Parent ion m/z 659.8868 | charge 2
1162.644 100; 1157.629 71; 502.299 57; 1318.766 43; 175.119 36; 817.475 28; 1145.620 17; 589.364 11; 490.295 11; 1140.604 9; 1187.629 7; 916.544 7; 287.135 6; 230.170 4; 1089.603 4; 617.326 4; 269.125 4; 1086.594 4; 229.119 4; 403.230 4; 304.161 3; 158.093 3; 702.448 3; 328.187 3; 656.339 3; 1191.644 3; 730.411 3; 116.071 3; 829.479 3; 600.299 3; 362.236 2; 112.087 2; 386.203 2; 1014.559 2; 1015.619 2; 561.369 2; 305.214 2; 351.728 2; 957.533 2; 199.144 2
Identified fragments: 175.119 y1 +R, 304.161 y2 +E, 403.230 y3 +V, 502.299 y4 +V, 617.326 y5 +D, 730.411 y6 +L, 829.479 y7 +V, 957.533 y8 +Q, 362.236 b1 +[+304.2071]-G, 490.295 b2 +Q, 589.364 b3 +V, 702.448 b4 +L, 817.475 b5 +D, 916.544 b6 +V, 1015.619 b7 +V, 158.093 y1-NH3, 287.135 y2-NH3, 386.203 y3-NH3, 600.299 y5-NH3, 561.369 a3, 1318.766 parent, 328.187 internal VLD, 112.087 imm R-NH3, 305.214 tag ion
Peptide call: [+304.2071]-GQVLDVVER
Reliability: 99%
Close rivals: nothing close
Modified residues: a TMTpro tag on the N-terminus | Elemental formula: C51[13C]7H100N14[15N]2O18 | Calculated mass: 1317.7577 Da | Matched intensity: 50% | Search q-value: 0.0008 | From protein: Laminin subunit beta-2 (LAMB2, P55268) | Protein positions: 576-584 | Protein's organism: Homo sapiens

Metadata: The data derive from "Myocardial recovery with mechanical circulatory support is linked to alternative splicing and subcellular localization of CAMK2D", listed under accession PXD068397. Sample organism: Homo sapiens. Proteolysis: trypsin. Instrument of acquisition: Q Exactive HF-X. Charge deconvolution was applied to those fragments whose charge was readable.